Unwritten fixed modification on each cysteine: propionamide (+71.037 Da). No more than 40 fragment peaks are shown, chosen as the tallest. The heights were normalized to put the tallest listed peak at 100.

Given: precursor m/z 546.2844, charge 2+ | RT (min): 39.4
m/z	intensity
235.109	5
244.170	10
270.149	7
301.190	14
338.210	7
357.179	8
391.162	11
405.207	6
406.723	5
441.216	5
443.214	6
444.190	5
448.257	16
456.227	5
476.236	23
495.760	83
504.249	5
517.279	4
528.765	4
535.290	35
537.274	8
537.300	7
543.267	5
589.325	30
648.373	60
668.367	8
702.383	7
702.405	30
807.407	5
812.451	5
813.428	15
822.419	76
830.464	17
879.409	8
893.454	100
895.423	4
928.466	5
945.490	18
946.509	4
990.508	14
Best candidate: TPACISFGPK - 99%
Mods: only the fixed ones; Formula: C49H78N12O14S; Calculated mass: 1090.5481 Da; Precursor mass error: +5.6 ppm; Matched intensity: 64%; Bonds covered: 8 of 9; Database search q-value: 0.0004; From protein: Heat shock 70 kDa protein 4 (HSPA4, P34932); Residues: 35-44; Specificity: one end was not made by the enzyme; Stretches of unproven order: P9-K10
Annotated peaks: int. SF (235.109) | y2 (244.170) | b3 (270.149) | y3 (301.190) | b4 (444.190) | y4 (448.257) | int. PACI (456.227) | y9(2+) (495.760) | y5-H2O (517.279) | y5 (535.290) | precursor-H2O(2+) (537.274) | y6 (648.373) | y7 (822.419) | y8 (893.454) | y9 (990.508)

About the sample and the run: The specimen is from Homo sapiens. Sample details: material: cerebral cortex; clinical group: Alzheimer disease; extract: sarkosyl-insoluble fraction. Proteins were subjected to digestion with trypsin. The measurements were made on timsTOF Pro.